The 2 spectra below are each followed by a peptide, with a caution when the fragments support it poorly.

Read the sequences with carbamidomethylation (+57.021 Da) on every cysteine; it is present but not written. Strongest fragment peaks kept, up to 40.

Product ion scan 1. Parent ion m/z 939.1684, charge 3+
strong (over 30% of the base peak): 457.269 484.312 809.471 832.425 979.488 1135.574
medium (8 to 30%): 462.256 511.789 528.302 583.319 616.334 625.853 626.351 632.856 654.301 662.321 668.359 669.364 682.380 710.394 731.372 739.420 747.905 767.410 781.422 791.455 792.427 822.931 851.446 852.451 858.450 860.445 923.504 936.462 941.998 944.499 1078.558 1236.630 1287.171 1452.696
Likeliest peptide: EIPWKQAGVGVVVESTGVFTDGEK(prop)AR (40%)
Ions assigned:
979.49 y8
1135.57 y10
832.43 y7
583.32 b11^2+
858.45 y24^3+
616.33 y5
731.37 y6
682.38 b13^2+
860.45 b17-H2O^2+
1236.63 y11
1078.56 y9
632.86 b12^2+
1287.17 y24^2+
781.42 b15-H2O^2+
1452.70 y13
944.50 y18-H2O^2+
662.32 y12^2+

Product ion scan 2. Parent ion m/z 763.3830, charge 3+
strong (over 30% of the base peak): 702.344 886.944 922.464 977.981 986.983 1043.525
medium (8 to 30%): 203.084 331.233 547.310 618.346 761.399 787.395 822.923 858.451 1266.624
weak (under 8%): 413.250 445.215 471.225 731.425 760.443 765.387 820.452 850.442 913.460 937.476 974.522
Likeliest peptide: AMIEAGAAGIHYEDQLASEK(prop)K (80%) / AMIEAGAAGIHYEDQLASEKK(prop) (5%)
Ions assigned for the first candidate:
922.46 y17^2+
986.98 y18^2+
886.94 y16^2+
1043.53 y19^2+
702.34 y11^2+
977.98 y18-H2O^2+
787.40 y13^2+
547.31 y4
822.92 y14^2+
1266.62 y10
618.35 y5
331.23 y2
203.08 b2
913.46 y17-H2O^2+
731.43 y6
445.22 b4
974.52 y8

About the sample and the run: The eleven runs carry a common code (Tth41MS) followed by a letter (B, C or D), which may denote samples or conditions. The protease used was trypsin.